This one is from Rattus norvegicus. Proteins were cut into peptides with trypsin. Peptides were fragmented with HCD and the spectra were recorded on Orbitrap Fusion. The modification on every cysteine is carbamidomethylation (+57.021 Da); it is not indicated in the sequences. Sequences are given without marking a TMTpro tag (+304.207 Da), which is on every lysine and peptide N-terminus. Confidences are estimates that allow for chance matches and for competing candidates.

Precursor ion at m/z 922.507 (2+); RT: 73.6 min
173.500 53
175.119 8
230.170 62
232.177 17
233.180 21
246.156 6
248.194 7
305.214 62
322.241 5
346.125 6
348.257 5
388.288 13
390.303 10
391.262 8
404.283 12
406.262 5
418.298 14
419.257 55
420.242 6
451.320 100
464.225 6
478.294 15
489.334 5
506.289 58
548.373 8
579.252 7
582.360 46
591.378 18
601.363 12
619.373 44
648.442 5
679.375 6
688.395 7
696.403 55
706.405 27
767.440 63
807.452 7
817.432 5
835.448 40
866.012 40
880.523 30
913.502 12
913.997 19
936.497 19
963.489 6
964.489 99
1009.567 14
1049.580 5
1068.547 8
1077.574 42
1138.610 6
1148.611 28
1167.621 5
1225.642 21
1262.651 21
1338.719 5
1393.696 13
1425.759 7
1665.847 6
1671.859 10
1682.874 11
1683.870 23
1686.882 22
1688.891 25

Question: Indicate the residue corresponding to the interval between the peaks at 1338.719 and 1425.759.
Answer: That is a gap of 87.040, so it matches serine (S) (residue mass 87.032).

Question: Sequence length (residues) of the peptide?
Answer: The peptide has 11 residues.

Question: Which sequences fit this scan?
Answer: NSLSEEIANMK (99%)

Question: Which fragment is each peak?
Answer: cleaved tag at 305.214 | internal-SEE at 346.125 | a1 at 391.262 | b1 at 419.257 | y1 at 451.320 | a2 at 478.294 | b2 at 506.289 | y2 at 582.360 | a3 at 591.378 | b3-H2O at 601.363 | b3 at 619.373 | y3-NH3 at 679.375 | b4-H2O at 688.395 | y3 at 696.403 | b4 at 706.405 | y4 at 767.440 | a5 at 807.452 | b5-H2O at 817.432 | b5 at 835.448 | y5 at 880.523 | precursor-H2O^2 at 913.502 | precursor-NH3^2 at 913.997 | a6 at 936.497 | b6 at 964.489 | y6 at 1009.567 | a7 at 1049.580 | b7 at 1077.574 | y7 at 1138.610 | b8 at 1148.611 | y8 at 1225.642 | b9 at 1262.651 | y9 at 1338.719 | b10 at 1393.696 | y10 at 1425.759

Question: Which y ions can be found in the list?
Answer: y1, y2, y3, y4, y5, y6, y7, y8, y9 and y10.

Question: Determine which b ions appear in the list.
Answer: b1, b2, b3, b4, b5, b6, b7, b8, b9 and b10.

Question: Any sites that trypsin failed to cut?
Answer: None.

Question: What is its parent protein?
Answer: Liprin-alpha-3 (Ppfia3, Q91Z79), residues 460 to 470 (shared; other genes: 1).